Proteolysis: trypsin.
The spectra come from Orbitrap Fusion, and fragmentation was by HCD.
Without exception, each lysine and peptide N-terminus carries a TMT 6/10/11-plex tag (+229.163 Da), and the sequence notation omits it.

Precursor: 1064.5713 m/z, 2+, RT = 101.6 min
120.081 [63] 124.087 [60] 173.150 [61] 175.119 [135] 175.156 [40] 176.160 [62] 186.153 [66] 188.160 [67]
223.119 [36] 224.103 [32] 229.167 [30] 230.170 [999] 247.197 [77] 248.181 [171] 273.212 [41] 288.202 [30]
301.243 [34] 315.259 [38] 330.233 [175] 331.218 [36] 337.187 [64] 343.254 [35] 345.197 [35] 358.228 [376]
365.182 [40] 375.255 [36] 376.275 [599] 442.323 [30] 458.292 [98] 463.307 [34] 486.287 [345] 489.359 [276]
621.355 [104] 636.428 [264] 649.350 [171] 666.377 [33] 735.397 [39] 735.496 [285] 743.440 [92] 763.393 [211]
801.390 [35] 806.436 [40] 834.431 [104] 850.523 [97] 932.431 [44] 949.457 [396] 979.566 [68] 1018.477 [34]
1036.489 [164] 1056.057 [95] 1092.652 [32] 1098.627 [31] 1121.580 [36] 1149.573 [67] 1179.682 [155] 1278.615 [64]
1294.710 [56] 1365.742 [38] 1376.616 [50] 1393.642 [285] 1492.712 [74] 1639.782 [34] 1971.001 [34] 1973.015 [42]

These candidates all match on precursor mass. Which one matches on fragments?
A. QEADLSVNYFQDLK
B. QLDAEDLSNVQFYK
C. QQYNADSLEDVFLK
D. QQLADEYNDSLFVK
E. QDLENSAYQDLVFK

(C)
For the b and y ions, the match counts are 4 for A, 2 for B, 22 for C, 5 for D and 6 for E.

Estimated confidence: 99%
Fragment matches:
m/z 376.275: y1
m/z 489.359: y2
m/z 636.428: y3
m/z 735.496: y4
m/z 850.523: y5
m/z 979.566: y6
m/z 1092.652: y7
m/z 1179.682: y8
m/z 1294.710: y9
m/z 1365.742: y10
m/z 358.228: b1
m/z 486.287: b2
m/z 649.350: b3
m/z 763.393: b4
m/z 834.431: b5
m/z 949.457: b6
m/z 1036.489: b7
m/z 1149.573: b8
m/z 1278.615: b9
m/z 1393.642: b10
m/z 1492.712: b11
m/z 1639.782: b12
m/z 932.431: b6-17
m/z 1018.477: b7-18
m/z 1376.616: b10-17
m/z 330.233: a1
m/z 458.292: a2
m/z 621.355: a3
m/z 735.397: a4
m/z 806.436: a5
m/z 1121.580: a8
m/z 1056.057: p-17^2
m/z 120.081: F immonium
m/z 230.170: whole tag